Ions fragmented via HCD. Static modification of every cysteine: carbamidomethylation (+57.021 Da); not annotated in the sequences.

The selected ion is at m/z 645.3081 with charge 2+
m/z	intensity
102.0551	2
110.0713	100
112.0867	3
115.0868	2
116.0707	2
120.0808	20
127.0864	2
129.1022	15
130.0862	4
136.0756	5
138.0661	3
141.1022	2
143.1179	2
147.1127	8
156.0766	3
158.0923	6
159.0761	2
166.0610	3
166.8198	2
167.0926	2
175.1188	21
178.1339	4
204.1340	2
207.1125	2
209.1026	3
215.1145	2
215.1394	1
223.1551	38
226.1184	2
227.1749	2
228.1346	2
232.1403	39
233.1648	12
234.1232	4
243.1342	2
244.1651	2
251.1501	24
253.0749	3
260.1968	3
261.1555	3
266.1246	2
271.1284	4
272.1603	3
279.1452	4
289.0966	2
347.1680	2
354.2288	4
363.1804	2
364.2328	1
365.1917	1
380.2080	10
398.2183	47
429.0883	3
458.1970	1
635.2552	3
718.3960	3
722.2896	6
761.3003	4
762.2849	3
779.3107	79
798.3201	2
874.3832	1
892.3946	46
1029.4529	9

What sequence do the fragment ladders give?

The precursor is at m/z 645.3081, its charge is 2+, and its neutral mass is 1288.602 Da.

y ions read from the C-terminal end; the starting point is water plus a proton (19.018):
y1 175.1188: +156.1010 = R
y2 232.1403: +57.0215 = G
y3 347.1680: +115.0277 = D
y5 635.2552: +288.0872 = perhaps C(+57.02) + Q (order unknown)
y6 722.2896: +87.0344 = S
y7 779.3107: +57.0211 = G
y8 892.3946: +113.0839 = L/I
y9 1029.4529: +137.0583 = H
Taking the last y ion from MH+ leaves 260.16 = perhaps F + L/I (order unknown)

Partial sequence: [gap 260.16]HLGS[gap 288.0872]DGR. L is written for L/I.

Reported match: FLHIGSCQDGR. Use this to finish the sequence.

- FL: calculated 260.152, observed 260.16
- C[+57.0215]Q: calculated 288.089, observed 288.0872
Whole peptide: calculated 1288.598 Da, measured 1288.602.

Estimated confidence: 0.99
Ion assignments: 110.0713 [imm H] | 112.0867 [imm R-NH3] | 120.0808 [imm F] | 158.0923 [y1-NH3] | 175.1188 [y1] | 215.1145 [y2-NH3] | 223.1551 [internal LH-CO] | 232.1403 [y2] | 233.1648 [a2] | 251.1501 [internal LH] | 289.0966 [internal CQ] | 347.1680 [y3] | 364.2328 [internal LHI] | 380.2080 [b3-H2O] | 398.2183 [b3] | 458.1970 [y4-NH3] | 635.2552 [y5] | 722.2896 [y6] | 761.3003 [y7-H2O] | 762.2849 [y7-NH3] | 779.3107 [y7] | 874.3832 [y8-H2O] | 892.3946 [y8] | 1029.4529 [y9]